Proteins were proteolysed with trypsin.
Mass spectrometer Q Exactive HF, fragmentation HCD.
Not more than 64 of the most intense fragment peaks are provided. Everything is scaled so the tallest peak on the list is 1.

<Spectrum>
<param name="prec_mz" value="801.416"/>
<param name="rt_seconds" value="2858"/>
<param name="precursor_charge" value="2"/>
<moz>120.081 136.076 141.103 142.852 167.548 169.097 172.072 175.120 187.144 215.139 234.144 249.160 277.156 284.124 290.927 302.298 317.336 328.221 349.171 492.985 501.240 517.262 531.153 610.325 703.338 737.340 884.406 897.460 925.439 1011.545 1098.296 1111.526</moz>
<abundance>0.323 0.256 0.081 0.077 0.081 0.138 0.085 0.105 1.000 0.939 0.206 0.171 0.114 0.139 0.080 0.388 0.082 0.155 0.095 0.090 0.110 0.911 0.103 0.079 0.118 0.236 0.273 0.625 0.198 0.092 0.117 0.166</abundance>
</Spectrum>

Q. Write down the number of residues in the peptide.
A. 15 residues.

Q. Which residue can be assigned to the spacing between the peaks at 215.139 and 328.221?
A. With a residue mass of 113.084, leucine or isoleucine (L/I) matches the gap of 113.082.

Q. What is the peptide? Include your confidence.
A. TLLYGGIFGYPADSK (99%)

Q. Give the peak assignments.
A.
234.144  y2 +SK
349.171  y3 +D
517.262  y5 +PA
737.340  y7 +GY
884.406  y8 +F
1111.526  y11 +GGI
215.139  b2 +TL
328.221  b3 +L
187.144  a2
141.103  internal-PA-CO
169.097  internal-PA
284.124  internal-PAD
120.081  imm F
136.076  imm Y